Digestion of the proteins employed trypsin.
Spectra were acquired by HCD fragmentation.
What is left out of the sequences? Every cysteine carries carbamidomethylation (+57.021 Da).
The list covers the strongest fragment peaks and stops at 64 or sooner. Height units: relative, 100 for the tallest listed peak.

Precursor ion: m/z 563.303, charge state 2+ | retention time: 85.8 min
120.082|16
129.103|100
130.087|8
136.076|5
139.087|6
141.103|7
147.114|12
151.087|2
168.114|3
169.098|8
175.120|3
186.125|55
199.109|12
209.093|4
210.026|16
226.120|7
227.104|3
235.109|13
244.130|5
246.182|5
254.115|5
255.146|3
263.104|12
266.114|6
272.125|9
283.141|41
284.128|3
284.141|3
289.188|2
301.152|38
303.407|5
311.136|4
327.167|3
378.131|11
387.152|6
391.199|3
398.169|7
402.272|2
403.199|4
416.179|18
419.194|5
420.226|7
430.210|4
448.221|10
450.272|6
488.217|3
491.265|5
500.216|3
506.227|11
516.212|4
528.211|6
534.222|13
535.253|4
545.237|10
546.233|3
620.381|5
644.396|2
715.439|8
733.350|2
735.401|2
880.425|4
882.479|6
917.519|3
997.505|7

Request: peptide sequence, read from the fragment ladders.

The precursor ion at m/z 563.303 carries charge 2+, so its neutral mass is 1124.591 Da.

The y ions, taken from the C-terminus, build up from water plus a proton (19.018):
y1 147.114: +128.096 = K
y2 246.182: +99.068 = V
y4 450.272: +204.090 = perhaps F + G (order unknown)
y6 620.381: +170.109 = perhaps A + V, or G + L/I (order unknown)
y7 735.401: +115.020 = D
y8 882.479: +147.078 = F
y9 997.505: +115.026 = D
Remainder from the last y ion to MH+: 128.09 = K

b series, read from the N-terminus, starting from a proton (1.007):
b2 244.130: +243.123 = perhaps D + K, or R + S (order unknown)
b3 391.199: +147.069 = F
b4 506.227: +115.028 = D
b(n) 733.350: +227.123 = perhaps A + R, or L/I + N, or Q + V (order unknown)
b(n) 880.425: +147.075 = F
End of the b ladder to MH+ - H2O: 227.16 = perhaps K + V (order unknown)

From b 733.350, y 450.272 and the neutral mass: 57.02 = G

From these steps alone: KDFD(170.109 Da)GFVK.

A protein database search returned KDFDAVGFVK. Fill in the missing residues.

- AV: calculated 170.106, observed 170.109
Whole peptide: calculated 1124.587 Da, measured 1124.591.

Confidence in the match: almost certain, 99%
Annotation:
120.082  imm. F
129.103  y1-H2O
130.087  y1-NH3
147.114  y1
226.120  b2-H2O
227.104  b2-NH3
244.130  b2
246.182  y2
391.199  b3
450.272  y4
488.217  b4-H2O
506.227  b4
620.381  y6
733.350  b7
735.401  y7
880.425  b8
882.479  y8
997.505  y9